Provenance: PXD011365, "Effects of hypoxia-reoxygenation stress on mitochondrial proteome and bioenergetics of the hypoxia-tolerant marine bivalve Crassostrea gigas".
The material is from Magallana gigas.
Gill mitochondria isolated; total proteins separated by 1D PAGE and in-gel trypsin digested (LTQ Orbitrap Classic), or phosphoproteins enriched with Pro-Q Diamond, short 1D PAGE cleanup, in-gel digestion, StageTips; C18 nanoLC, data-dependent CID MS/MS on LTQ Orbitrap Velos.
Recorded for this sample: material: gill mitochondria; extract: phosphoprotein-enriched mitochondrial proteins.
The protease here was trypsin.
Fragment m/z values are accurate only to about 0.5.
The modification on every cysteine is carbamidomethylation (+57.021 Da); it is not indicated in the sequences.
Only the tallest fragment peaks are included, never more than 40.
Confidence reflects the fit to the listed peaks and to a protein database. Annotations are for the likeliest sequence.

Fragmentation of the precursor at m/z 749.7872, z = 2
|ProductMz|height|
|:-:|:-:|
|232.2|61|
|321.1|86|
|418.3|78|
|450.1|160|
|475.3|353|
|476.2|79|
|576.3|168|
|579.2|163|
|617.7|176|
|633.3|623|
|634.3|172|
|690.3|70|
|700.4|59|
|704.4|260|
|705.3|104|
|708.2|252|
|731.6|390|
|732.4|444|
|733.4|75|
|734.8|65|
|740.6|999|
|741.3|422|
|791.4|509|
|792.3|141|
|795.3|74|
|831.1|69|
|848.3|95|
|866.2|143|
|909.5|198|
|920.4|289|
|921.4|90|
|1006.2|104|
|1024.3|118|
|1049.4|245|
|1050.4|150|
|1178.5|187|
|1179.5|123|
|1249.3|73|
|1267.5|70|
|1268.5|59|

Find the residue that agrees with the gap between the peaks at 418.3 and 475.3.
Taking the difference yields 57.0, in agreement with glycine (G), residue mass 57.0.

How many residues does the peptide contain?
13 residues long.

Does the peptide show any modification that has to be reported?
No, none to report.

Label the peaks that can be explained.
232.2 = y2, 321.1 = b2, 418.3 = y3, 450.1 = b3, 475.3 = y4, 476.2 = y4 13C, 576.3 = y5, 579.2 = b4, 633.3 = y6, 634.3 = y6 13C, 690.3 = b5-H2O, 704.4 = y7, 705.3 = y7 13C, 708.2 = b5, 740.6 = prec-H2O++, 791.4 = y8, 792.3 = y8 13C, 795.3 = b6, 848.3 = b7-H2O, 866.2 = b7, 920.4 = y9, 921.4 = y9 13C, 1024.3 = b9, 1049.4 = y10, 1050.4 = y10 13C, 1178.5 = y11, 1179.5 = y11 13C, 1249.3 = b11-H2O, 1267.5 = b11, 1268.5 = b11 13C

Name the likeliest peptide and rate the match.
1. CCEEESAGTGWGR	0.99

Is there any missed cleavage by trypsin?
Zero missed sites.

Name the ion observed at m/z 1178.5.
m/z 1178.5 corresponds to y11, i.e. the last 11 residues (EEESAGTGWGR), charge 1+.

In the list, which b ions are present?
b2, b3, b4, b5, b6, b7, b9 and b11.